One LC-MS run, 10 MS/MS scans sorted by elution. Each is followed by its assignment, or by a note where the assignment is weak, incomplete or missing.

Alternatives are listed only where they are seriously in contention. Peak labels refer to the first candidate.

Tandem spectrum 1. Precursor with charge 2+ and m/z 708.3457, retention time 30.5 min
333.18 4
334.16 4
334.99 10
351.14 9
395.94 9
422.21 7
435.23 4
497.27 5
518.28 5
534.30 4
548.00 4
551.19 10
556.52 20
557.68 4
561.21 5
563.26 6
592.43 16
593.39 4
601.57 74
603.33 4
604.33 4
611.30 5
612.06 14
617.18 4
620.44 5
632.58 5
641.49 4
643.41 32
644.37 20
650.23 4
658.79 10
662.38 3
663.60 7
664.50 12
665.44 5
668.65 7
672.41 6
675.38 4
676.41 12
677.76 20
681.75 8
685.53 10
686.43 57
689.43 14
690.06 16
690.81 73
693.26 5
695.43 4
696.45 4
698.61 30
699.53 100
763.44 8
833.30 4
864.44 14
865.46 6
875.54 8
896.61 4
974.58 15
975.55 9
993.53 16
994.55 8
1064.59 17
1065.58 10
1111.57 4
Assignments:
| m/z | ion |
|---|---|
| 435.23 | y3 |
| 563.26 | y4 |
| 676.41 | y5 |
| 763.44 | y6 |
| 864.44 | y7 |
| 993.53 | y8 |
| 497.27 | y8^2 |
| 1064.59 | y9 |
| 601.57 | y10^2 |
| 351.14 | b3 |
| 422.21 | b4 |
| 551.19 | b5 |
| 1111.57 | b10 |
| 556.52 | b10^2 |
| 592.43 | y10-18^2 |
| 333.18 | b3-18 |
| 534.30 | b5-17 |
| 865.46 | y7 iso1 |
| 994.55 | y8 iso1 |
| 1065.58 | y9 iso1 |
Top candidate: VNHAETSLQMER via the M+1 peak, confident
Explained intensity: 30% | Bond coverage: 9 of 11

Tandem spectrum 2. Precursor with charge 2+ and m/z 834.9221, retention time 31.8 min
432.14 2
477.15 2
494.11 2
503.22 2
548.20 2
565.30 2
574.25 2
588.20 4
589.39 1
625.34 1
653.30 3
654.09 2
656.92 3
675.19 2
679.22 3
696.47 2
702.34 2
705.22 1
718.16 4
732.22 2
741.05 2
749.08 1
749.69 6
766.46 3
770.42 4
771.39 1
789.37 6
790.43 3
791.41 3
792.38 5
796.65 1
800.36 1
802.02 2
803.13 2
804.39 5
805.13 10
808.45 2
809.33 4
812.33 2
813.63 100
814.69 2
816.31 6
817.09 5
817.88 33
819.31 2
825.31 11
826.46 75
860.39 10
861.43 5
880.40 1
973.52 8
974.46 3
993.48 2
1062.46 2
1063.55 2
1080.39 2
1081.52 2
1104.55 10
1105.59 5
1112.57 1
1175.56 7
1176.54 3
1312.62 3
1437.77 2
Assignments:
| m/z | ion |
|---|---|
| 503.22 | y5 |
| 574.25 | y6 |
| 702.34 | y7 |
| 789.37 | y8 |
| 860.39 | y9 |
| 973.52 | y10 |
| 1104.55 | y11 |
| 1175.56 | y12 |
| 588.20 | y12^2 |
| 1312.62 | y13 |
| 656.92 | y13^2 |
| 809.33 | b7 |
| 880.40 | b8 |
| 548.20 | b5-17 |
| 679.22 | b6-17 |
| 791.41 | b7-18 |
| 792.38 | b7-17 |
| 790.43 | y8 iso1 |
| 861.43 | y9 iso1 |
| 974.46 | y10 iso1 |
| 1105.59 | y11 iso1 |
| 1176.54 | y12 iso1 |
Top candidate: [+43.0058]-KANHAMIASQAAAEGR, leaning

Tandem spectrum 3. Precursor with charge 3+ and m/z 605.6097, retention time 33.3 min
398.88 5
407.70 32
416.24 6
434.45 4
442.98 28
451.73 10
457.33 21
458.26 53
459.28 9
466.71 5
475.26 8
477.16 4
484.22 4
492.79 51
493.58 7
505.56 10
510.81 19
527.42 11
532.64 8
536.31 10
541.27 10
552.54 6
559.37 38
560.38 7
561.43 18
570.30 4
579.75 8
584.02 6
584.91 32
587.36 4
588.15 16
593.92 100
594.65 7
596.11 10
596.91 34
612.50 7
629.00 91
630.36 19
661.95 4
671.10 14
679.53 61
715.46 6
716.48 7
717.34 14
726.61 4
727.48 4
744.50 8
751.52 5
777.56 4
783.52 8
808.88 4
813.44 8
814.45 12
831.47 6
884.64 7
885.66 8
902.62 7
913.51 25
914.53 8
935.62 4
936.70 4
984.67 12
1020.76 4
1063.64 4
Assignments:
| m/z | ion |
|---|---|
| 458.26 | y4 |
| 559.37 | y5 |
| 630.36 | y6 |
| 744.50 | y7 |
| 831.47 | y8 |
| 416.24 | y8^2 |
| 902.62 | y9 |
| 451.73 | y9^2 |
| 717.34 | b6 |
| 407.70 | b7^2 |
| 913.51 | b8 |
| 457.33 | b8^2 |
| 492.79 | b9^2 |
| 536.31 | b10^2 |
| 629.00 | b12^2 |
| 679.53 | b13^2 |
| 813.44 | y8-18 |
| 442.98 | y9-18^2 |
| 527.42 | b10-18^2 |
| 814.45 | b7 or y8-17 |
| 459.28 | y4 iso1 |
| 560.38 | y5 iso1 |
| 914.53 | b8 iso1 |
Top candidate: [+43.0058]-GHSYNDPVASNATPEGR, leaning

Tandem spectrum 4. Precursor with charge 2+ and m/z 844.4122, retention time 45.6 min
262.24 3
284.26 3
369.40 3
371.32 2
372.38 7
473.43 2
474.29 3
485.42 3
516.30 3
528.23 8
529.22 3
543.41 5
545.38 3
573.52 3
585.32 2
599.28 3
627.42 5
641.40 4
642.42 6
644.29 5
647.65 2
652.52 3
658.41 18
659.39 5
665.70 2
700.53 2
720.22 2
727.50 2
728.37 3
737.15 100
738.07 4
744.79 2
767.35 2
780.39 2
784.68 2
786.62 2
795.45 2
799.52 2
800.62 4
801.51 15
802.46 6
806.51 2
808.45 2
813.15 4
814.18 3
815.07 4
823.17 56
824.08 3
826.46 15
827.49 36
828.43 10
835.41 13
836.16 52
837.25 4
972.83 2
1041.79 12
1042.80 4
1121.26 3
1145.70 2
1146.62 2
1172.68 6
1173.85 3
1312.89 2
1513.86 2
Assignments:
| m/z | ion |
|---|---|
| 543.41 | y5 |
| 786.62 | y7 |
| 1041.79 | y10 |
| 1172.68 | y11 |
| 737.15 | y14^2 |
| 516.30 | b5 |
| 1145.70 | b11 |
| 1513.86 | b15 |
| 835.41 | precursor-18^2 |
| 1042.80 | y10 iso1 |
| 1146.62 | b11 iso1 |
| 1173.85 | y11 iso1 |
Top candidate: [+43.0058]-GDGSRMPSANELAIAR, leaning

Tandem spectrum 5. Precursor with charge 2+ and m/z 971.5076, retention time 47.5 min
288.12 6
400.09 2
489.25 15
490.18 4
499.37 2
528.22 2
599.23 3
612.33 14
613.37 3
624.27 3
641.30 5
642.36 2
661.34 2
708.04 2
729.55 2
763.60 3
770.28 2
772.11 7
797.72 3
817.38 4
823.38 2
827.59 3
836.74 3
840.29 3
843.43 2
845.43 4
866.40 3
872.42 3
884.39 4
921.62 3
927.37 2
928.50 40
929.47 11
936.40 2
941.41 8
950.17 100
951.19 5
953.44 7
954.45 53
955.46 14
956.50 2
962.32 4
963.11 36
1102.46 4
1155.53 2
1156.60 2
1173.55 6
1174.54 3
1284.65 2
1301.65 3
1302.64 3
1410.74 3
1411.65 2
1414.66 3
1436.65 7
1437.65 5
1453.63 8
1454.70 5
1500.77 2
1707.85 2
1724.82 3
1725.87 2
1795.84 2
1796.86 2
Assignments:
| m/z | ion |
|---|---|
| 489.25 | y5 |
| 661.34 | y7 |
| 817.38 | y8 |
| 1102.46 | y11 |
| 1173.55 | y12 |
| 1301.65 | y13 |
| 1414.66 | y14 |
| 921.62 | y18^2 |
| 400.09 | b4 |
| 528.22 | b5 |
| 641.30 | b6 |
| 840.29 | b8 |
| 1453.63 | b14 |
| 1795.84 | b18 |
| 1155.53 | y12-18 |
| 1284.65 | y13-17 |
| 624.27 | b6-17 |
| 823.38 | b8-17 |
| 1436.65 | b14-17 |
| 1707.85 | b17-17 |
| 941.41 | a9 |
| 490.18 | y5 iso1 |
| 642.36 | b6 iso1 |
| 1174.54 | y12 iso1 |
| 1302.64 | y13 iso1 |
| 1437.65 | b14-17 iso1 |
| 1454.70 | b14 iso1 |
| 1796.86 | b18 iso1 |
Top candidate: [+43.0058]-GVAEQLQAEGVRGDTGIAK, leaning

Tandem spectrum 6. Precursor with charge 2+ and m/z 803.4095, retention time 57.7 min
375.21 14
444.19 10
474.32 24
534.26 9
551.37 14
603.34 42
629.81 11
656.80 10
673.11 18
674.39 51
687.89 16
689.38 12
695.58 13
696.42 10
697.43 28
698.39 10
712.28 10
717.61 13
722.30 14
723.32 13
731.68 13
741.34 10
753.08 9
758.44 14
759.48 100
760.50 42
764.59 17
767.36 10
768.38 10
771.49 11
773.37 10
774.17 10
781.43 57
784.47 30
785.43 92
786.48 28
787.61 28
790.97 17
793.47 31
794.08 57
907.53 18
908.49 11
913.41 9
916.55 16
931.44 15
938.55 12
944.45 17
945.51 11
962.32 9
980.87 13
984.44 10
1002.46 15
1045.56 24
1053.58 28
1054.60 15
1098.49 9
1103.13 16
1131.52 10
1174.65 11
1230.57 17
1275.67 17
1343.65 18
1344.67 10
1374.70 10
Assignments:
| m/z | ion |
|---|---|
| 375.21 | y3 |
| 474.32 | y4 |
| 603.34 | y5 |
| 674.39 | y6 |
| 787.61 | y7 |
| 916.55 | y8 |
| 1045.56 | y9 |
| 1174.65 | y10 |
| 1275.67 | y11 |
| 1374.70 | y12 |
| 687.89 | y12^2 |
| 689.38 | b6 |
| 931.44 | b8 |
| 1002.46 | b9 |
| 1131.52 | b10 |
| 1230.57 | b11 |
| 1343.65 | b12 |
| 913.41 | b8-18 |
| 984.44 | b9-18 |
| 794.08 | precursor-18^2 |
| 1344.67 | b12 iso1 |
Top candidate: TEVTEEEIAEVISR via the M+1 peak, confident
Explained intensity: 33% | Bond coverage: 11 of 13 | Source protein: Chaperone protein ClpB (clpB, A0A1E7YLA4)

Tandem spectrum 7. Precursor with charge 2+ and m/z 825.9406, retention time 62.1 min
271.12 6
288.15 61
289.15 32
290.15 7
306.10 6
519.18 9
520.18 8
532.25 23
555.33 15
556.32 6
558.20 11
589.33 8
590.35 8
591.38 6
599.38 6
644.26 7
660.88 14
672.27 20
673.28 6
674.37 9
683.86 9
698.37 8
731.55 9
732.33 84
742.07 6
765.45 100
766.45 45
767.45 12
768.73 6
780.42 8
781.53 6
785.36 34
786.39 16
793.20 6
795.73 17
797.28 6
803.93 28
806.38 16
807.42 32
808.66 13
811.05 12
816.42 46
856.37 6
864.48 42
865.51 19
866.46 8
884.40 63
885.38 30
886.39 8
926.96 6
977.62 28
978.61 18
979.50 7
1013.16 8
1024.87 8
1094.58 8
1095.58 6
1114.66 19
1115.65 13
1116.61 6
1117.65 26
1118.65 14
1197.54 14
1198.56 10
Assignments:
| m/z | ion |
|---|---|
| 555.33 | y4 |
| 765.45 | y6 |
| 864.48 | y7 |
| 977.62 | y8 |
| 1114.66 | y9 |
| 732.33 | y13^2 |
| 672.27 | b7 |
| 785.36 | b8 |
| 884.40 | b9 |
| 1094.58 | b11 |
| 780.42 | y14-18^2 |
| 644.26 | a7 |
| 856.37 | a9 |
| 816.42 | precursor-18^2 |
| 556.32 | y4 iso1 |
| 673.28 | b7 iso1 |
| 766.45 | y6 iso1 |
| 786.39 | b8 iso1 |
| 865.51 | y7 iso1 |
| 885.38 | b9 iso1 |
| 978.61 | y8 iso1 |
| 1095.58 | b11 iso1 |
| 1115.65 | y9 iso1 |
Top candidate: ADGGAYHLVPLPWPR via the M+2 peak, fairly confident
Explained intensity: 55% | Bond coverage: 6 of 14 | Source protein: Agmatine deiminase (BAE27_12795, A0A1E7YRU8)

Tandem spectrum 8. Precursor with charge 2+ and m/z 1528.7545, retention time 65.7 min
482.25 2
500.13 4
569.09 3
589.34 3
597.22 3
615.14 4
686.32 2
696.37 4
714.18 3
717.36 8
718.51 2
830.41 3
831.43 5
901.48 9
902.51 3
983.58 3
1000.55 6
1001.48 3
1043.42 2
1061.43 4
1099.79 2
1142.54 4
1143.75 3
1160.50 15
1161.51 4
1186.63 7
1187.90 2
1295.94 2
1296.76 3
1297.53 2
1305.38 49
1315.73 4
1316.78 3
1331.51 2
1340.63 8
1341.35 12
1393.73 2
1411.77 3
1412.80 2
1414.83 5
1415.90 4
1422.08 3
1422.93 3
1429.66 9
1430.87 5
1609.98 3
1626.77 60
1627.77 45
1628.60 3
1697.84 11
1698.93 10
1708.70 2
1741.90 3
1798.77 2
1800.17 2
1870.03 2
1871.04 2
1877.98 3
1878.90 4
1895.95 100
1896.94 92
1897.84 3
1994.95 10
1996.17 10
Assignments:
| m/z | ion |
|---|---|
| 589.34 | y6 |
| 717.36 | y7 |
| 830.41 | y8 |
| 901.48 | y9 |
| 1000.55 | y10 |
| 1099.79 | y11 |
| 1186.63 | y12 |
| 1315.73 | y13 |
| 1414.83 | y14 |
| 1626.77 | y16 |
| 1697.84 | y17 |
| 1895.95 | y19 |
| 1994.95 | y20 |
| 1305.38 | y26^2 |
| 1422.08 | y28^2 |
| 831.43 | b8 |
| 1061.43 | b10 |
| 1160.50 | b11 |
| 1429.66 | b14 |
| 983.58 | y10-17 |
| 1877.98 | y19-18 |
| 1043.42 | b10-18 |
| 1142.54 | b11-18 |
| 1411.77 | b14-18 |
| 718.51 | y7 iso1 |
| 902.51 | y9 iso1 |
| 1001.48 | y10 iso1 |
| 1161.51 | b11 iso1 |
| 1316.78 | y13 iso1 |
| 1412.80 | b14-18 iso1 |
| 1415.90 | y14 iso1 |
| 1627.77 | y16 iso1 |
| 1698.93 | y17 iso1 |
| 1896.94 | y19 iso1 |
Top candidate: VLYAPGDDDDVPTAPDVESVVALQAANSAR via the M+1 peak, confident
Explained intensity: 83% | Bond coverage: 16 of 29

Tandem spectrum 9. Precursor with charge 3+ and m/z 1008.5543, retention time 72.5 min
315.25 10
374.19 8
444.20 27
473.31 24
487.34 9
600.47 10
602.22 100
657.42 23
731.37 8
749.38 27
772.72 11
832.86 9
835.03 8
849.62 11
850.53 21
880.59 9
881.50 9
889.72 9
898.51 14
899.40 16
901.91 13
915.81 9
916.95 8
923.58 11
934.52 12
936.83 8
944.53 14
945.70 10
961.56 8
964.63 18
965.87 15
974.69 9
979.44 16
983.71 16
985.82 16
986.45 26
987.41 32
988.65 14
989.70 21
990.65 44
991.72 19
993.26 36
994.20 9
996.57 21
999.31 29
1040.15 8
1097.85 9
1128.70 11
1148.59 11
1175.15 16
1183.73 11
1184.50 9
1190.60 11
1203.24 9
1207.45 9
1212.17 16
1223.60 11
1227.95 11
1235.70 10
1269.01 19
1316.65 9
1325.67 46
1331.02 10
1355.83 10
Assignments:
| m/z | ion |
|---|---|
| 487.34 | y4 |
| 600.47 | y5 |
| 657.42 | y6 |
| 1128.70 | y11 |
| 898.51 | b18^2 |
| 983.71 | b20^2 |
| 1097.85 | b22^2 |
| 1148.59 | b23^2 |
| 1183.73 | b24^2 |
| 1212.17 | b25^2 |
| 1269.01 | b26^2 |
| 1325.67 | b27^2 |
| 974.69 | b20-18^2 |
| 944.53 | y9 or b10 |
| 1040.15 | y20^2 or b21^2 |
| 1203.24 | y24^2 or b25-18^2 |
Top candidate: VQYVAGPAGTPVRGDEVVVALDTAGLLAQR via the M+1 peak, fairly confident; or VQ[+0.9840]YVAGPAGTPVRGDEVVVALDTAGLLAQR, doubtful
Explained intensity: 23% | Bond coverage: 9 of 29 | Source protein: Efflux transporter periplasmic adaptor subunit (BAE27_11755, A0A1E7YKT4)

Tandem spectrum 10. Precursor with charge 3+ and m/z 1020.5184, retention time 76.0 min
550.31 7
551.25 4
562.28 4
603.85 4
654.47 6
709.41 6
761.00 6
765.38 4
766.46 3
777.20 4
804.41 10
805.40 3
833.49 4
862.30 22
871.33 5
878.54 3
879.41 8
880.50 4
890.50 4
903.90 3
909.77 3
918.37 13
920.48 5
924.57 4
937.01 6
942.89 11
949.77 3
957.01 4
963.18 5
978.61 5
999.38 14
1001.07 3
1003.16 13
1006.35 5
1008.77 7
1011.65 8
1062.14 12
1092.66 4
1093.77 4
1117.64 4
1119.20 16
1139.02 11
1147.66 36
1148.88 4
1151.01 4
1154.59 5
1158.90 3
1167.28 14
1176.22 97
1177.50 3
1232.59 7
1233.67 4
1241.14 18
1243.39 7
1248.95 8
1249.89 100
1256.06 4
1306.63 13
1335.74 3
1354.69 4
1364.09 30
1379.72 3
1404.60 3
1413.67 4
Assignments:
| m/z | ion |
|---|---|
| 654.47 | y6 |
| 1092.66 | y10 |
| 761.00 | y16^2 |
| 804.41 | y17^2 |
| 1011.65 | y20^2 |
| 1062.14 | y21^2 |
| 1119.20 | y22^2 |
| 1147.66 | y23^2 |
| 1176.22 | y24^2 |
| 1249.89 | y25^2 |
| 1306.63 | y26^2 |
| 1364.09 | y27^2 |
| 942.89 | y28^3 |
| 562.28 | b5 |
| 709.41 | b6 |
| 1167.28 | y24-18^2 |
| 918.37 | y19^2 or b18-18^2 |
| 1139.02 | y23-17^2 or y23-18^2 |
Top candidate: AYVDLFGGNTWLDSGSGLGGN[+0.9840]DHAPVLGLR, tentative

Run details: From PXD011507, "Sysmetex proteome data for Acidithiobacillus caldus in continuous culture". The biological source of the sample is Acidithiobacillus caldus. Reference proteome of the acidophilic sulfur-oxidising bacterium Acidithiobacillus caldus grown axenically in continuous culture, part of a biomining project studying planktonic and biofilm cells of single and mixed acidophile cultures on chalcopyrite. Peptides were produced with trypsin as the protease. These are CID spectra acquired on LTQ Orbitrap Elite. Low-resolution MS/MS; allow 0.5 m/z on fragment masses.